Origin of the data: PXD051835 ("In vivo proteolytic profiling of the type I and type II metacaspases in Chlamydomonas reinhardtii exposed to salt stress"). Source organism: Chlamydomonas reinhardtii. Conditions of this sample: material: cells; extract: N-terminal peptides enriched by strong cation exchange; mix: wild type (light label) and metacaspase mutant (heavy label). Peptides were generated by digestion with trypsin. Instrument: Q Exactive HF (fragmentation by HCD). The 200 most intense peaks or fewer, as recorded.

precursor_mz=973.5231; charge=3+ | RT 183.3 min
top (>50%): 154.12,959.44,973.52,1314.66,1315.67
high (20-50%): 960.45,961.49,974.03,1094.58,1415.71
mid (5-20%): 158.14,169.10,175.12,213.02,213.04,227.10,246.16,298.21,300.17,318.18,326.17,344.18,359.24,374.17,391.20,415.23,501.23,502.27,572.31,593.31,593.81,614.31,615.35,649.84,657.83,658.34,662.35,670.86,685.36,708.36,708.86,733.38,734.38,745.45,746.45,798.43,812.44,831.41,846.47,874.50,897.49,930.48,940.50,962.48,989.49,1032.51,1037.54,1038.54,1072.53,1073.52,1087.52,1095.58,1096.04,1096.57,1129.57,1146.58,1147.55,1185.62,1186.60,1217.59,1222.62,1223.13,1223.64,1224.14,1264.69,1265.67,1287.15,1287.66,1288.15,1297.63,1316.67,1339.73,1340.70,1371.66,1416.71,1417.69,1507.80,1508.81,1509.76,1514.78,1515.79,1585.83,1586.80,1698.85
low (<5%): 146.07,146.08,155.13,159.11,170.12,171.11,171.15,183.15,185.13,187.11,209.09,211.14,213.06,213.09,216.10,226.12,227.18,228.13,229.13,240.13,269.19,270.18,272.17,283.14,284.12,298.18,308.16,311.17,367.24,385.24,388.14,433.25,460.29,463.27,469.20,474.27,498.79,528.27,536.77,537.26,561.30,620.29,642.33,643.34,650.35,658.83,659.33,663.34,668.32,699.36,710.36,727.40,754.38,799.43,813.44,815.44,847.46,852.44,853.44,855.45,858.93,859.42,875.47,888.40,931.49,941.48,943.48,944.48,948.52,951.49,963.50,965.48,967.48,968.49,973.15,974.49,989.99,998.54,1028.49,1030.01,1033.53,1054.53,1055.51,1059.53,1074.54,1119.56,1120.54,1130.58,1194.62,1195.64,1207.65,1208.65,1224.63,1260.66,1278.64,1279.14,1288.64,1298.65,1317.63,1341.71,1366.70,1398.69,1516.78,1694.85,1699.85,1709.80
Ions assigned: y1 (175.12) | y2 (246.16) | y3 (359.24) | y4 (474.27) | y7 (831.41) | y8 (930.48) | y10 (1129.57) | y12 (1339.73) | y14 (1507.80) | y17++ (875.47) | y19++ (967.48) | b14 (1340.70) | b14++ (670.86) | b16 (1508.81) | b25++ (1223.13) | y6-NH3 (685.36) | b7-NH3 (727.40) | b8-NH3 (798.43) | b9-NH3 (897.49) | b13-H2O (1265.67) | b14-NH3++ (662.35) | p+++ (973.52) | y8 M+1 (931.49) | y10 M+1 (1130.58) | b25++ M+1 (1223.64) | b25++ M+2 (1224.14) | b25++ M+3 (1224.63) | b14 M+1 (1341.71)
Possible identities:
1) LTVSQSKAVAPSNGAPAPLAQVEEVDIAR | 90%
Mods: none
Chemical formula: C126H212N36O43
Mass error: -1.2 ppm
Bond coverage: 13 of 28
Organism: Chlamydomonas reinhardtii
Cleavage: one end was not made by the enzyme
Order not fixed by the main ion series: L1-A10, P11-S12, N13-G14, P18-L19, A20-Q21, E23-V25